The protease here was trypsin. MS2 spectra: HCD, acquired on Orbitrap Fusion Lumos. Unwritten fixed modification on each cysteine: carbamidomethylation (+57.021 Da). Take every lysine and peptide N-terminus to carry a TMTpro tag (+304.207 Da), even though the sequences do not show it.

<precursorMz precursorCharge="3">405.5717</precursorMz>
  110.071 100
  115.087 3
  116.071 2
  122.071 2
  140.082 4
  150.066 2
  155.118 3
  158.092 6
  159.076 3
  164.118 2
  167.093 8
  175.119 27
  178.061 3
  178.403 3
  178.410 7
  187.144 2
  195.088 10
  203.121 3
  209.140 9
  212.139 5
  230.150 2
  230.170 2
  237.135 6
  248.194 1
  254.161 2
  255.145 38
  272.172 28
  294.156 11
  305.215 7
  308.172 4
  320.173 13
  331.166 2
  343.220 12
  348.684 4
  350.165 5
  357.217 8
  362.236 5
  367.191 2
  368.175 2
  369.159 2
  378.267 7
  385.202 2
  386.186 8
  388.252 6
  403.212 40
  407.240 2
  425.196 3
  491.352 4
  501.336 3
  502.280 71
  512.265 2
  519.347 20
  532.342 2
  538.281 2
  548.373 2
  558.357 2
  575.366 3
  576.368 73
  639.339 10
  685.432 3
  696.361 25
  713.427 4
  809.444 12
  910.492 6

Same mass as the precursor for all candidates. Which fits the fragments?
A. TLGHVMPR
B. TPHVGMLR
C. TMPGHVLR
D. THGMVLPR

The answer is A, TLGHVMPR. Counting the matched b and y ions gives 13 for A, 2 for B, 2 for C and 3 for D.

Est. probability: 99%
Peak assignments: 175.119 -> y1 +R, 272.172 -> y2 +P, 403.212 -> y3 +M, 502.280 -> y4 +V, 639.339 -> y5 +H, 320.173 -> y5^2, 696.361 -> y6 +G, 348.684 -> y6^2, 809.444 -> y7 +L, 519.347 -> b2 +TL, 576.368 -> b3 +G, 713.427 -> b4 +H, 357.217 -> b4^2, 158.092 -> y1-17, 254.161 -> y2-18, 255.145 -> y2-17, 385.202 -> y3-18, 386.186 -> y3-17, 501.336 -> b2-18, 558.357 -> b3-18, 378.267 -> a1, 491.352 -> a2, 548.373 -> a3, 685.432 -> a4, 167.093 -> internal GH-28, 195.088 -> internal GH, 209.140 -> internal HV-28, 237.135 -> internal HV, 294.156 -> internal GHV, 308.172 -> internal LGH, 368.175 -> internal HVM, 407.240 -> internal LGHV, 425.196 -> internal GHVM, 110.071 -> immonium H, 305.215 -> whole tag